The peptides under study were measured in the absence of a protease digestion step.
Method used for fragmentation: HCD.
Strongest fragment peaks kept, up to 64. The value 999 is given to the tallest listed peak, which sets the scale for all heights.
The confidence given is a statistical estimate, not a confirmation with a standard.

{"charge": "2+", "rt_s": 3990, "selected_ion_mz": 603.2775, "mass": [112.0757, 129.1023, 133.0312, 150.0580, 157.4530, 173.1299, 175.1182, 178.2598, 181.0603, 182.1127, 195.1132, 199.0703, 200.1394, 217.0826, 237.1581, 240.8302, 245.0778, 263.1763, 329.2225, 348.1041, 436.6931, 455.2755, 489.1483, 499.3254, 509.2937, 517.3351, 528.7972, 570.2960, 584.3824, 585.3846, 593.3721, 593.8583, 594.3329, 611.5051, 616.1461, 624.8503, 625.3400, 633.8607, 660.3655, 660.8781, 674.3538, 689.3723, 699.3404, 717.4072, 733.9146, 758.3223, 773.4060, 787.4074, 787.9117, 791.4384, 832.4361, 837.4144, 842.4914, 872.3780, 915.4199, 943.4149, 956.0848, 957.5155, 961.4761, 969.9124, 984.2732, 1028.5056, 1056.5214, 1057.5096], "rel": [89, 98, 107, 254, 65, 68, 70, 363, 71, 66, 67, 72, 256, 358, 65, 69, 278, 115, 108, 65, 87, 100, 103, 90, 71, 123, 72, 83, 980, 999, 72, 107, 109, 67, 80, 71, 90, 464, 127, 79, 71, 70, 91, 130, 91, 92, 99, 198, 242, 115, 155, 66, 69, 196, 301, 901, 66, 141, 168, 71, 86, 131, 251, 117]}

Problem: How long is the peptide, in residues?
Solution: 10 residues long.

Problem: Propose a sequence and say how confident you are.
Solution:
- DEEDIRNAIM, probability 99%

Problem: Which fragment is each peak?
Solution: 150.0580 -> y1+, 217.0826 -> a2+, 245.0778 -> b2+, 436.6931 -> b7++, 455.2755 -> IRNA internal, 489.1483 -> b4+, 717.4072 -> y6+, 832.4361 -> y7+, 872.3780 -> b7+, 915.4199 -> a8+, 943.4149 -> b8+, 961.4761 -> y8+

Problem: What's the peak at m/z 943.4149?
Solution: The peak at m/z 943.4149 is the ion b8+, which here means the first 8 residues (DEEDIRNA), charge 1+.